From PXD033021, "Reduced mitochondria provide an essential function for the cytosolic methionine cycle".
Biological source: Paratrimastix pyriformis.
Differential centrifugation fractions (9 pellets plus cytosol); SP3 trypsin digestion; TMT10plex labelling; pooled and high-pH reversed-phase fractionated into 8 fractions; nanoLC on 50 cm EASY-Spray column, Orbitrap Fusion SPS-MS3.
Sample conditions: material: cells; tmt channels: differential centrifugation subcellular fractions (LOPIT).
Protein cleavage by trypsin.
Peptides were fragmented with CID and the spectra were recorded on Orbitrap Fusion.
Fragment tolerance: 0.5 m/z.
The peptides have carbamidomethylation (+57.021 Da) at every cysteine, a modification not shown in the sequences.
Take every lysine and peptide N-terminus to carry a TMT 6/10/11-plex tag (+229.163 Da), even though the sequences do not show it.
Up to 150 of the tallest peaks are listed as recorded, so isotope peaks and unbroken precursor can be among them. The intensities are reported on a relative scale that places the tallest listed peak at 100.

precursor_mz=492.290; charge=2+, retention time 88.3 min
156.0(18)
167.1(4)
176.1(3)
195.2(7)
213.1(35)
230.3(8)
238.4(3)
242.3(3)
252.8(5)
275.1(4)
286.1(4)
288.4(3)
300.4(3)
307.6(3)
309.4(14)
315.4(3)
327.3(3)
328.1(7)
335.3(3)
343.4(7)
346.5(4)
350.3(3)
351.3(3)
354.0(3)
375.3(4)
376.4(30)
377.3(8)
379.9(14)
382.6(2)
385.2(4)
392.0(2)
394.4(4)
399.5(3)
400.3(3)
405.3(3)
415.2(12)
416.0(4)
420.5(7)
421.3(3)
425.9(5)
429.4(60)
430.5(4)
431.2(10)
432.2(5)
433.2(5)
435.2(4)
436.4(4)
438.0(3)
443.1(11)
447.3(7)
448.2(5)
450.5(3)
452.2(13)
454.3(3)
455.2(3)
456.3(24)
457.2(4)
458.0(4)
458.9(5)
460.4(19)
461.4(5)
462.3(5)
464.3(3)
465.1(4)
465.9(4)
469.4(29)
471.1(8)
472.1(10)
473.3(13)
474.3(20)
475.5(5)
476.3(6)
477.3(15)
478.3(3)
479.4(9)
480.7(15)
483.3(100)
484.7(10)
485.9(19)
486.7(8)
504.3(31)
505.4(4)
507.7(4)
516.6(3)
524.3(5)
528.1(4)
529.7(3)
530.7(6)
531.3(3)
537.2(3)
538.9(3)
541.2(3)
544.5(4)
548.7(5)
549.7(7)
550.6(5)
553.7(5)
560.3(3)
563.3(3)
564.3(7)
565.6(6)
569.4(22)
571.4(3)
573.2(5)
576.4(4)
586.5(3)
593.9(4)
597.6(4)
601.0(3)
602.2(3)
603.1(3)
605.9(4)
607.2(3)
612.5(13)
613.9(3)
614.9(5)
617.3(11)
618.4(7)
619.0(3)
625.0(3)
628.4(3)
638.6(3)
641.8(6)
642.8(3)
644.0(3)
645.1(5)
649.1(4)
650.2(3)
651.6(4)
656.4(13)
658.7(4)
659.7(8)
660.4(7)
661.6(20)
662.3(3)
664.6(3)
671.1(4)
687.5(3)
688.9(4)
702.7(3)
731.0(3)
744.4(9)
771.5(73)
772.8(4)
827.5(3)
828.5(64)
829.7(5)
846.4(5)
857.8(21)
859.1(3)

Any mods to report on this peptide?
No, there is none to report.

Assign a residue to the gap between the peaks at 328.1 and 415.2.
Subtraction gives 87.1, which matches the residue mass of serine (S) (87.0).

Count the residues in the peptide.
7 residues.

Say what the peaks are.
y1+ = 156.0 | y2+ = 213.1 | y3+ = 328.1 | y4+ = 415.2 | y4+ isotope = 416.0 | b2+ = 456.3 | b2+ isotope = 457.2 | prec-H2O++ = 483.3 | b3+ = 569.4 | b4+ = 656.4 | b5+ = 771.5 | b6+ = 828.5

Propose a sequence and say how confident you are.
LLLSDGH
P(correct): 98%

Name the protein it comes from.
40S ribosomal protein S6 (PAPYR_10162, A0ABQ8UC79), residues 75 to 81.

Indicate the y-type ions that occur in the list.
y1, y2, y3 and y4.

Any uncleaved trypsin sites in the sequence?
No missed cleavages.